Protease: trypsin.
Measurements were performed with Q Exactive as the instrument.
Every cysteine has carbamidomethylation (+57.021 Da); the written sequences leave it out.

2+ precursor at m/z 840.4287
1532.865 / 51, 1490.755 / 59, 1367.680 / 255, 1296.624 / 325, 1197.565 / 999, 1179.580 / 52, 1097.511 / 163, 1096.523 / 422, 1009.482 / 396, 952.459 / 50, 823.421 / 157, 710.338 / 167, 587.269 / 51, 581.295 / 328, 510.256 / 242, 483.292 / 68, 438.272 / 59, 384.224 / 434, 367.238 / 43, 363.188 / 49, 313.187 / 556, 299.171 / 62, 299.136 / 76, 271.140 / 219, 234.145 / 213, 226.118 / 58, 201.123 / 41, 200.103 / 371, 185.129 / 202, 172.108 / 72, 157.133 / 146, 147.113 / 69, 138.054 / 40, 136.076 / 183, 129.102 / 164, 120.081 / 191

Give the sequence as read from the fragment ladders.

The 2+ precursor ion, m/z 840.4287, has neutral mass 1678.843 Da.

Start at 19.018 (water plus a proton) and follow the y series from the C-terminus:
y1 147.113: +128.095 = K
y2 234.145: +87.032 = S
y3 363.188: +129.043 = E
y4 510.256: +147.068 = F
y5 581.295: +71.039 = A
y6 710.338: +129.043 = E
y7 823.421: +113.083 = L/I
y8 952.459: +129.038 = E
y9 1009.482: +57.023 = G
y10 1096.523: +87.041 = S
y11 1197.565: +101.042 = T
y12 1296.624: +99.059 = V
y13 1367.680: +71.056 = A
Spacing between the final y ion and MH+: 312.17 = unidentified residues

Take a proton (1.007) as the start and read the b series from the N-terminus:
b2 185.129: +184.122 = a gap that may be A + L/I (this step gives no order)
b3 313.187: +128.058 = Q
b4 384.224: +71.037 = A
b5 483.292: +99.068 = V

These steps get as far as [184.122 Da]QAVTSGELEAFESK, leaving the gaps open. Read L as L or I.

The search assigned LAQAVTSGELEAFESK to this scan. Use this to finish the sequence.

184.122 Da is LA, whose residues add up to 184.121.
Peptide mass: 1678.841 Da (calculated).

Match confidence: 99%
Peak labels:
y1 +K 147.11
y2 +S 234.15
y3 +E 363.19
y4 +F 510.26
y5 +A 581.30
y6 +E 710.34
y7 +L 823.42
y8 +E 952.46
y9 +G 1009.48
y10 +S 1096.52
y11 +T 1197.57
y12 +V 1296.62
y13 +A 1367.68
b2 +LA 185.13
b3 +Q 313.19
b4 +A 384.22
b5 +V 483.29
y1-H2O 129.10
a2 157.13
AQ-CO internal 172.11
AQ internal 200.10
VT internal 201.12
AQA internal 271.14
QAV internal 299.17
imm. F 120.08